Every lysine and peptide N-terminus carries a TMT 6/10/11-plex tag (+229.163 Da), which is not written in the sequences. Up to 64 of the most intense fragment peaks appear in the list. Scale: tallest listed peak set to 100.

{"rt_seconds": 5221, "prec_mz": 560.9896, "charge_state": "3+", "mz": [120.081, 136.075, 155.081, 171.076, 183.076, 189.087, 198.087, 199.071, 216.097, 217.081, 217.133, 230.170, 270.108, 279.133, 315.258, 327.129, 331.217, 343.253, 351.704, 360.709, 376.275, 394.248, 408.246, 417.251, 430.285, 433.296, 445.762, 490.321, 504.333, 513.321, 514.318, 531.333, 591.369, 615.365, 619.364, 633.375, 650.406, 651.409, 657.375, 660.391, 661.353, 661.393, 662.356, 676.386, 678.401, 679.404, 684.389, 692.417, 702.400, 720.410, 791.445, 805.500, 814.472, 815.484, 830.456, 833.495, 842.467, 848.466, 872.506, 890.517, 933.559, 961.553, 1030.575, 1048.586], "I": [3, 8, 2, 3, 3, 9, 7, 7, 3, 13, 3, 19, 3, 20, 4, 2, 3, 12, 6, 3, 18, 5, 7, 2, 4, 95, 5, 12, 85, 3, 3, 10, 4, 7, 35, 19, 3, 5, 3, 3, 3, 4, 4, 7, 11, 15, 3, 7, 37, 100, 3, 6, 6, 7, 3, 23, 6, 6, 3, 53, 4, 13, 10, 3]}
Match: LFETLGASEAGK, probability 0.99
Calculated mass: 1679.9500 Da | Backbone bonds with an ion: 11 of 11 | From protein: Lysosomal Pro-X carboxypeptidase (38C.55, Q9VIM0) | Species: Drosophila melanogaster | Residues the ladder does not order: none
Matched peaks: 376.275 is y1+, 433.296 is y2+, 504.333 is y3+, 633.375 is y4+, 360.709 is y5++, 791.445 is y6+, 848.466 is y7+, 343.253 is b1+, 490.321 is b2+, 619.364 is b3+, 720.410 is b4+, 833.495 is b5+, 890.517 is b6+, 961.553 is b7+, 1048.586 is b8+, 615.365 is y4-H2O+, 351.704 is y5-H2O++, 830.456 is y7-H2O+, 702.400 is b4-H2O+, 815.484 is b5-H2O+, 872.506 is b6-H2O+, 1030.575 is b8-H2O+, 315.258 is a1+, 591.369 is a3+, 692.417 is a4+, 805.500 is a5+, 933.559 is a7+, 189.087 is int SE-CO, 198.087 is int GAS-H2O, 199.071 is int SE-H2O, 216.097 is int GAS, 217.081 is int SE, 120.081 is immonium F, 230.170 is tag ion

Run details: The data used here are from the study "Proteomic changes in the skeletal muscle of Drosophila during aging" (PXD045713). organism=Drosophila melanogaster. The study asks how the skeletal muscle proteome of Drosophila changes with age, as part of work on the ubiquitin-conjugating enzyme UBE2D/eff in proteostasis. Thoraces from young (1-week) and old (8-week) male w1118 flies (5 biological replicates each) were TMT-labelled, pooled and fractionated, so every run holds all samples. The sample: run type: fraction series; strain: w1118; material: thorax (skeletal muscle), male; mixed conditions: age 1 week and 8 weeks; fraction: 1. Proteins were digested with trypsin. Fragmentation: HCD; instrument: Orbitrap Fusion.